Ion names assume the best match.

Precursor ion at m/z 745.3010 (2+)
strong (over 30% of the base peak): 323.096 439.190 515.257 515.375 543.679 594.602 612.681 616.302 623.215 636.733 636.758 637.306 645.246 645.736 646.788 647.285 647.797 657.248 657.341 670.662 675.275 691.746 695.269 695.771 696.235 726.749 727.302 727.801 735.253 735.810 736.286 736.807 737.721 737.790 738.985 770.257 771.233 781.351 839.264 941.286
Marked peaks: 515.257 = y4, 616.302 = y5 +T, 645.246 = y10^2+, 636.733 = y10-NH3^2+, 736.286 = p-H2O^2+
Hits:
  SLDNNYS[Phospho]TPNER 65%
  S[Phospho]LDNNYSTPNER 10%
  SLDNNY[Phospho]STPNER 10%
From protein: Catenin delta-1 (CTNND1, O60716)
Residues: 899-910

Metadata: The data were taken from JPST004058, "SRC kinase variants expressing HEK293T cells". Sample organism: Homo sapiens. Experimental condition: strain: HEK293T; material: cell lysate; extract: TiO2 phosphopeptide enrichment. Proteolytic enzyme: trypsin.